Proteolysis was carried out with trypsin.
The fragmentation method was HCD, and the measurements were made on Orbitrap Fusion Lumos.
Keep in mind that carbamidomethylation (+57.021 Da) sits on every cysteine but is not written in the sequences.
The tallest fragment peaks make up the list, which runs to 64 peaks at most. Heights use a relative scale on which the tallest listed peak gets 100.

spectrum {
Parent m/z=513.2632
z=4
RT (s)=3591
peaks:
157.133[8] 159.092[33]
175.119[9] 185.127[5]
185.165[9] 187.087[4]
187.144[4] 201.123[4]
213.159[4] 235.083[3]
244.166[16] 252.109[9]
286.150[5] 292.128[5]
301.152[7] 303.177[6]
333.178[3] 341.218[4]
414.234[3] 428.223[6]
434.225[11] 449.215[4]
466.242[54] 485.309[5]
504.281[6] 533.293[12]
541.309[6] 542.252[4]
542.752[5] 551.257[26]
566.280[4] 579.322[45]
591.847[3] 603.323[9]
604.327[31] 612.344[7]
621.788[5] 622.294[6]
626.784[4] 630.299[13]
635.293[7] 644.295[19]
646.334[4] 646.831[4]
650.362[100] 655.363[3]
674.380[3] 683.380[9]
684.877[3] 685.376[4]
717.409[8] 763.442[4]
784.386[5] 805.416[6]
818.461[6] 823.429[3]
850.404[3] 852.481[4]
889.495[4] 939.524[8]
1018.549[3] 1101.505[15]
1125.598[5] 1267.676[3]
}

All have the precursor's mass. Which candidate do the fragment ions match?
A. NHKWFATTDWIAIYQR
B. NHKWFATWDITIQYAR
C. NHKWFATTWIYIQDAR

NHKWFATTDWIAIYQR, option A.

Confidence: 99%
Fragment assignments:
175.119 → y1
303.177 → y2
466.242 → y3
579.322 → y4
650.362 → y5
763.442 → y6
252.109 → b2
566.280 → b4
784.386 → b6
1101.505 → b9
551.257 → b9 2+
644.295 → b10 2+
286.150 → y2-NH3
449.215 → y3-NH3
235.083 → b2-NH3
542.252 → b9-H2O 2+
635.293 → b10-H2O 2+
157.133 → internal-IA-CO
185.127 → internal-IA
292.128 → internal-YQ
159.092 → immonium W
542.752 → b9-H2O 2+ iso1